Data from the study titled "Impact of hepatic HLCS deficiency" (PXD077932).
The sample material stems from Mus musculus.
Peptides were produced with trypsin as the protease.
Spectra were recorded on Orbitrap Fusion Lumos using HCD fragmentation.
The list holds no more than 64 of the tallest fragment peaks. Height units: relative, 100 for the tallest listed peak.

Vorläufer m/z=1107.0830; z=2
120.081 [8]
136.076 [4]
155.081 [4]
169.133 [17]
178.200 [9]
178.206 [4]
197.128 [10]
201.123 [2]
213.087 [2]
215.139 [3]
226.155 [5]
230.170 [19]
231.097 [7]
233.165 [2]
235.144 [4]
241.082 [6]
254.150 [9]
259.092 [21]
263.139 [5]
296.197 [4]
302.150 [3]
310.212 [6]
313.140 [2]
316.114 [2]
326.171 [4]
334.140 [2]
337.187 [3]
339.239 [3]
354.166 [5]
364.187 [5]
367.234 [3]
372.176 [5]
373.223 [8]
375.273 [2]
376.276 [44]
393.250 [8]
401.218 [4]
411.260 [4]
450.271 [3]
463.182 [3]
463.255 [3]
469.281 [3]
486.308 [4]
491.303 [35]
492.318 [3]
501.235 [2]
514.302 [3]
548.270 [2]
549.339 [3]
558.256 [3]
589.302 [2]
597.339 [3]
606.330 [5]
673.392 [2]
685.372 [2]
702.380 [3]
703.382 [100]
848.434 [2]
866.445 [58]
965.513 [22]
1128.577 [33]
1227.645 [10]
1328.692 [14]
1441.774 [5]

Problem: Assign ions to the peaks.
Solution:
imm. F 120.08
imm. Y 136.08
internal GP 155.08
internal PV-CO 169.13
internal PV 197.13
internal TV 201.12
internal PD 213.09
internal LT 215.14
intact tag 230.17
a2 231.10
internal VY-CO 235.14
b2-H2O 241.08
internal GPV 254.15
b2 259.09
internal VY 263.14
internal FGP 302.15
internal PVL 310.21
b3-H2O 354.17
internal TVY 364.19
internal GPVL 367.23
b3 372.18
y1 376.28
internal FGPV 401.22
internal PVLT 411.26
internal TVYV 463.26
y2 491.30
b4-H2O 501.24
b5-H2O 558.26
y3-NH3 589.30
y3 606.33
internal PVLTVY 673.39
y4-H2O 685.37
y4 703.38
y5-H2O 848.43
y5 866.45
y6 965.51
y7 1128.58
y8 1227.65
y9 1328.69
y10 1441.77

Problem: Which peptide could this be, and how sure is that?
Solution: EEIFGPVLTVYVYPDDK[+229.1629]
Confidence in the match: confident, 99%

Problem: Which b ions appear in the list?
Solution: b2 and b3.

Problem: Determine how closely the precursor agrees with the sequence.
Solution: The computed m/z is 1107.0826; the error is therefore +0.4 ppm.